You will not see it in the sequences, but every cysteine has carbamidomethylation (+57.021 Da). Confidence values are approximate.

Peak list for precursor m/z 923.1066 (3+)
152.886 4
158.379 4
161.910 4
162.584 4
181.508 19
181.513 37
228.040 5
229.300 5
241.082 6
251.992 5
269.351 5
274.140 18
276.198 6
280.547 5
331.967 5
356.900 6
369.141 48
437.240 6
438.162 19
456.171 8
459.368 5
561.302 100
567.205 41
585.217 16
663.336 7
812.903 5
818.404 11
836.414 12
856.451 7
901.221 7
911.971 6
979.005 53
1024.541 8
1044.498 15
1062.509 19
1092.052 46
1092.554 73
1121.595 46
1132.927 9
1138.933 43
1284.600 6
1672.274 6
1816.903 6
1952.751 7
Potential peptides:
#1 [Gln->pyro-Glu]-QEQSEPEPPELGPSSAPPAPGDEALVR (prob. 0.90)
Modifications: cyclisation to pyroglutamate on the N-terminus
Molecular formula: C119H183N31O45
Precursor error: -0.2 ppm
Intensity explained: 63%
Cleavages seen: 8 of 26
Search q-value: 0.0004
Protein match: Uncharacterized protein (CHLRE_17g727550v5, A0A2K3CQR7)
Location: 791-817
Species: Chlamydomonas reinhardtii
Precursor neutral mass: 2766.298 Da
Stretches of unproven order: Q1-E2, P6-E7, P8-A16, P18-A19, P20-R27
Explained peaks:
  241.08 b2
  369.14 b3
  437.24 internal-PPEL
  438.16 b4-18
  456.17 b4
  561.30 y11^2
  567.21 b5-18
  585.22 b5
  663.34 internal-PEPPEL
  856.45 y8
  979.01 y20^2
  1024.54 y10
  1092.05 y22^2
  1092.55 y22^2 iso1
  1121.60 y11

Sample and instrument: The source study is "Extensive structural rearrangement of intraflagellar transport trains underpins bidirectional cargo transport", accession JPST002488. Sample source (organism): Chlamydomonas reinhardtii. Sample conditions: strain: CC-4422 (dhc1b-3, mt+); genotype: dhc1b-3 temperature-sensitive dynein-2 heavy chain mutant; material: cilia; treatment: 34 °C for 10 hours, in situ DSSO cross-linking; medium: Tris-acetate-phosphate (TAP); extract: DSSO cross-linked peptides, size exclusion chromatography fraction; fraction: SEC A4. For digestion, trypsin was used. Recorded on Orbitrap Eclipse.